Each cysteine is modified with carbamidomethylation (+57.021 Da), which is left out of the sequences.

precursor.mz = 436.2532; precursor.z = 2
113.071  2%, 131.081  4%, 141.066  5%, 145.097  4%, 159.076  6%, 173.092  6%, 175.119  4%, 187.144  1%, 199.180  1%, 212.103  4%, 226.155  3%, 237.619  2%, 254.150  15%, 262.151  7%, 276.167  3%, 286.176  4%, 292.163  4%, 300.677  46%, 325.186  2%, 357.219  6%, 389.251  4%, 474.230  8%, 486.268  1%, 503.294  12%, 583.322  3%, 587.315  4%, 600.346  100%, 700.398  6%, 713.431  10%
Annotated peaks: y1 +R at 175.119 | y2 +T at 276.167 | y3 +I at 389.251 | y4 +N at 503.294 | y5 +P at 600.346 | y5++ at 300.677 | y6 +L at 713.431 | y6++ at 357.219 | b2 +GT at 159.076 | y4-NH3 at 486.268 | y5-NH3 at 583.322 | y5-NH3++ at 292.163 | b2-H2O at 141.066 | b3-H2O at 254.150 | a2 at 131.081 | int(PN) at 212.103 | int(LPN) at 325.186
Possible identities:
#1 GTLPNITR, almost certain, 99%
Modifications: none
Molecular formula: C37H66N12O12
Monoisotopic mass: 870.4923 Da
Precursor error: -0.5 ppm
Intensity explained: 83%
Precursor neutral mass: 870.492 Da
Order taken from the database: G1-T2

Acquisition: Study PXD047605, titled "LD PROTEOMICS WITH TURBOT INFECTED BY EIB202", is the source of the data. Sample from Scophthalmus maximus. The peptides result from digestion with trypsin. These are HCD spectra acquired on Q Exactive HF.